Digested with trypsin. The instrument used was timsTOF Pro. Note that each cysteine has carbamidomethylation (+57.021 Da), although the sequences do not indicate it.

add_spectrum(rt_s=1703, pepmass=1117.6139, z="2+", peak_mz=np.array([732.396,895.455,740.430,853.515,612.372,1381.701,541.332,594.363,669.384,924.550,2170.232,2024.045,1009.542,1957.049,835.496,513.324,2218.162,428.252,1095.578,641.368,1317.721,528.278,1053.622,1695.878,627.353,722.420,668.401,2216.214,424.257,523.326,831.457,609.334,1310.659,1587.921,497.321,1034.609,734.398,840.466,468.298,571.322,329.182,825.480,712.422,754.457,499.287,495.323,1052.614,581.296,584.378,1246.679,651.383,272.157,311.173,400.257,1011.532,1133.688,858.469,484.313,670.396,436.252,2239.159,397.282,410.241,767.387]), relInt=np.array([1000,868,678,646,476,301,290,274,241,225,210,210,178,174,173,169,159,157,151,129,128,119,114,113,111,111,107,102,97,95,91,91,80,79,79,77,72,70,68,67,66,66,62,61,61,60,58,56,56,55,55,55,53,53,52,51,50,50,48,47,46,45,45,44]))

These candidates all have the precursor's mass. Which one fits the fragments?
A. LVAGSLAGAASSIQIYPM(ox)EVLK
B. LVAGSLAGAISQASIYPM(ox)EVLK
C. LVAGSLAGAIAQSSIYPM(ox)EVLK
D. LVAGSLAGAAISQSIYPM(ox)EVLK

Answer: C (LVAGSLAGAIAQSSIYPM(ox)EVLK). Counting the matched b and y ions gives 8 for A, 11 for B, 14 for C and 11 for D.

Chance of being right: 0.99
What each peak is: y6 (732.396), y7 (895.455), y9 (1095.578), y11 (1310.659), y12 (1381.701), y20 2+ (1011.532), b5 (428.252), b6 (541.332), b7 (612.372), b8 (669.384), b9 (740.430), b10 (853.515), b11 (924.550), b12 (1052.614), y6-CH4SO (668.401), y7-CH4SO (831.457), b5-H2O (410.241), b6-H2O (523.326), b7-H2O (594.363), b8-H2O (651.383), b9-H2O (722.420), b10-H2O (835.496), b12-H2O (1034.609), a5 (400.257), a7 (584.378), internal AGSL (329.182)